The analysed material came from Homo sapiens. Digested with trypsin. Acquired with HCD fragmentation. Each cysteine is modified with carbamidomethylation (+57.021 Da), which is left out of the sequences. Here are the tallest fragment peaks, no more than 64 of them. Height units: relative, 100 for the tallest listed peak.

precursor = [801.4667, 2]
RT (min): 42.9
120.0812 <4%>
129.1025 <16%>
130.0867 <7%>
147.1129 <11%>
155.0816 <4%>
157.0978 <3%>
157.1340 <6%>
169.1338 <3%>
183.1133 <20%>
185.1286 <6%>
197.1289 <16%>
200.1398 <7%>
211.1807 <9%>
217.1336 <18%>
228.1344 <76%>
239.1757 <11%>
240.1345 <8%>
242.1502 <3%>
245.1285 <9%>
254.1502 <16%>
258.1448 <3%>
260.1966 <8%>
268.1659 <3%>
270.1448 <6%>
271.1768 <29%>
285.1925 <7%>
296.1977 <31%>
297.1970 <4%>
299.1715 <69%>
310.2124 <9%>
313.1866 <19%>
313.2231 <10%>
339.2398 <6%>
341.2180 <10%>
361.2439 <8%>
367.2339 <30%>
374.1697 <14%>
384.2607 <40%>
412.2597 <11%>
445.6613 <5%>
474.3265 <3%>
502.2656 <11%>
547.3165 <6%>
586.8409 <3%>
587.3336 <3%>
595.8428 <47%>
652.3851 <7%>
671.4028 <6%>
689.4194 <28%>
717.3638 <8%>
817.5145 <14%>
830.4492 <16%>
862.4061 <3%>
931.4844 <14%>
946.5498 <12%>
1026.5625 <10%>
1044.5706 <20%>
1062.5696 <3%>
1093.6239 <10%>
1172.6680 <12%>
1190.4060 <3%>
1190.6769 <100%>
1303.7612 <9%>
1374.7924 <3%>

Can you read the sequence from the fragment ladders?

Precursor m/z 801.4667 at 2+ works out to 1600.919 Da neutral mass.

y ladder, starting at 19.018 for water plus a proton, read from the C-terminus:
y1 147.1129: +128.0951 = K
y2 260.1966: +113.0837 = L/I
y3 361.2439: +101.0473 = T
y4 474.3265: +113.0826 = L/I
y6 689.4194: +215.0929 = a gap that fits N + T, or Q + S (order open)
y7 817.5145: +128.0951 = K
y8 946.5498: +129.0353 = E
y9 1093.6239: +147.0741 = F
y10 1190.6769: +97.0530 = P
y11 1303.7612: +113.0843 = L/I
y12 1374.7924: +71.0312 = A
Gap from the last y ion to MH+: 227.13 = a gap that fits A + R, or L/I + N, or Q + V (order open)

b fragments, read from the N-terminus, starting with one proton (1.007):
b? 228.1344: +227.1271 = a gap that fits A + R, or L/I + N, or Q + V (order open)
b? 299.1715: +71.0371 = A
b? 412.2597: +113.0882 = L/I

Putting the steps together: <gap 227.1271>ALPFEK<gap 215.0929>LTLK. This is not a full sequence. L is written for L/I.

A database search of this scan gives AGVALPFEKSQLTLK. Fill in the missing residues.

The gap of 227.1271 is AGV, calculated 227.127.
The gap of 215.0929 is SQ, calculated 215.091.
The whole peptide comes to 1600.919 Da, against 1600.919 measured.

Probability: 0.99
Fragment annotation: y1 (147.1129); y2 (260.1966); y3 (361.2439); y4 (474.3265); y6 (689.4194); y7 (817.5145); y8 (946.5498); y9 (1093.6239); y9^2 (547.3165); y10 (1190.6769); y10^2 (595.8428); y11 (1303.7612); y11^2 (652.3851); y12 (1374.7924); b3 (228.1344); b4 (299.1715); b5 (412.2597); y1-H2O (129.1025); y1-NH3 (130.0867); y6-H2O (671.4028); y10-H2O (1172.6680); y10-H2O^2 (586.8409); y10-NH3^2 (587.3336); a3 (200.1398); a4 (271.1768); a5 (384.2607); int(GV) (157.0978); int(AL-CO) (157.1340); int(AL) (185.1286); int(PF-CO) (217.1336); int(EK-H2O) (240.1345); int(QL) (242.1502); int(PF) (245.1285); int(EK) (258.1448); int(GVAL) (341.2180); int(PFE) (374.1697); int(PFEK) (502.2656); imm F (120.0812)